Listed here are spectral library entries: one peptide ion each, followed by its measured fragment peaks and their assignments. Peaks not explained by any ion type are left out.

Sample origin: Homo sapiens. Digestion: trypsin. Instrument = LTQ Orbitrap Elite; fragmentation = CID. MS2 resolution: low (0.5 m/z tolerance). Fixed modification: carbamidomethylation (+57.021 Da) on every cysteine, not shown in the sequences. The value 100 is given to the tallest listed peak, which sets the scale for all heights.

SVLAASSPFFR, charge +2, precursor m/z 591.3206
mz 740.40 intens 100 y(6), mz 811.47 intens 65 y(7), mz 653.35 intens 63 y(5), mz 566.32 intens 62 y(4), mz 498.37 intens 60 y(9)(2+)
mz 882.47 intens 43 y(8), mz 741.42 intens 36 y(6)+i, mz 442.18 intens 28 b(5), mz 812.46 intens 26 y(7)+i, mz 300.16 intens 25 b(3)
mz 371.27 intens 24 b(4), mz 529.25 intens 19 b(6), mz 353.22 intens 17 b(4)-H2O, mz 883.49 intens 16 y(8)+i, mz 654.36 intens 15 y(5)+i
mz 567.31 intens 15 y(4)+i, mz 995.49 intens 13 y(9), mz 511.28 intens 12 b(6)-H2O, mz 616.29 intens 12 b(7), mz 414.31 intens 9 a(5)
mz 598.42 intens 8 b(7)-H2O, mz 187.17 intens 8 b(2), mz 996.64 intens 7 y(9)+i, mz 864.53 intens 7 y(8)-H2O, mz 343.21 intens 7 a(4)
mz 793.36 intens 7 y(7)-H2O, mz 501.34 intens 7 a(6), mz 282.23 intens 6 b(3)-H2O
P(correct): 99%

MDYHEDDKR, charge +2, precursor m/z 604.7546
mz 547.26 intens 100 b(4), mz 418.23 intens 61 y(3), mz 662.27 intens 21 y(5), mz 548.36 intens 18 b(4)+i, mz 791.36 intens 12 b(6)
mz 419.23 intens 7 y(3)+i, mz 663.34 intens 7 y(5)+i, mz 792.32 intens 6 b(6)+i, mz 773.35 intens 5 b(6)-H2O
P(correct): 95%

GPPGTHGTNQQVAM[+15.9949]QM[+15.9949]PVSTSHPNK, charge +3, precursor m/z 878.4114
mz 966.60 intens 100 y(9), mz 1138.86 intens 39 b(22)(2+), mz 770.50 intens 35 y(7), mz 967.55 intens 35 y(9)+i, mz 834.63 intens 21 b(16)(2+)
mz 1191.88 intens 21 y(22)(2+), mz 771.45 intens 19 y(7)+i, mz 1174.64 intens 18 b(12), mz 1240.21 intens 16 y(23)(2+), mz 1044.28 intens 16 y(19)(2+)
mz 1113.64 intens 16 y(10), mz 1245.67 intens 13 b(13), mz 358.20 intens 13 y(3), mz 730.59 intens 13 y(13)(2+), mz 1246.71 intens 12 b(13)+i
mz 1175.68 intens 10 b(12)+i, mz 1075.55 intens 10 b(11), mz 1112.75 intens 10 y(20)(2+), mz 948.62 intens 9 y(9)-H2O
P(correct): 99%

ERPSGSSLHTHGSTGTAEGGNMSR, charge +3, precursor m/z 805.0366
mz 762.37 intens 100 y(23)(3+), mz 1224.64 intens 73 y(13), mz 1064.82 intens 61 y(22)(2+), mz 681.56 intens 58 y(14)(2+), mz 979.56 intens 48 y(10)
mz 750.36 intens 47 y(7), mz 951.58 intens 47 b(9), mz 621.37 intens 46 y(6), mz 1225.64 intens 45 y(13)+i, mz 1080.55 intens 32 y(11)
mz 1167.60 intens 29 y(12), mz 814.52 intens 29 b(8), mz 897.25 intens 28 b(18)(2+), mz 1034.60 intens 28 b(10)-H2O, mz 732.09 intens 26 y(15)(2+)
mz 658.58 intens 23 b(13)-H2O(2+), mz 821.45 intens 22 y(8), mz 1052.65 intens 22 b(10), mz 952.60 intens 20 b(9)+i, mz 980.56 intens 19 y(10)+i
mz 888.19 intens 18 b(18)-H2O(2+), mz 614.99 intens 17 b(12)-H2O(2+), mz 1361.71 intens 16 y(14), mz 1168.60 intens 16 y(12)+i, mz 922.53 intens 15 y(9)
mz 751.38 intens 14 y(7)+i, mz 595.52 intens 14 b(11)(2+), mz 1081.59 intens 14 y(11)+i, mz 822.46 intens 14 y(8)+i, mz 527.02 intens 13 b(10)(2+)
P(correct): 98%

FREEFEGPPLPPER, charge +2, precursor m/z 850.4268
mz 862.48 intens 100 y(8), mz 1202.57 intens 60 b(10), mz 498.25 intens 55 y(4), mz 1174.63 intens 52 a(10), mz 805.41 intens 52 y(7)
mz 810.47 intens 42 a(6), mz 1138.62 intens 38 y(10), mz 1203.60 intens 34 b(10)+i, mz 863.48 intens 32 y(8)+i, mz 709.38 intens 22 b(5)
mz 562.16 intens 22 b(4), mz 481.25 intens 22 y(4)-NH3, mz 991.58 intens 21 y(9), mz 1526.75 intens 21 b(13)+i, mz 1525.72 intens 21 b(13)
mz 1139.62 intens 21 y(10)+i, mz 895.35 intens 20 b(7), mz 806.53 intens 16 y(7)+i, mz 499.24 intens 14 y(4)+i, mz 545.38 intens 12 b(9)(2+) or b(4)-NH3
mz 1267.65 intens 10 y(11), mz 563.22 intens 10 b(4)+i, mz 287.22 intens 9 b(2)-NH3 or y(2)-NH3, mz 708.41 intens 9 y(6), mz 896.34 intens 9 b(7)+i
P(correct): 99%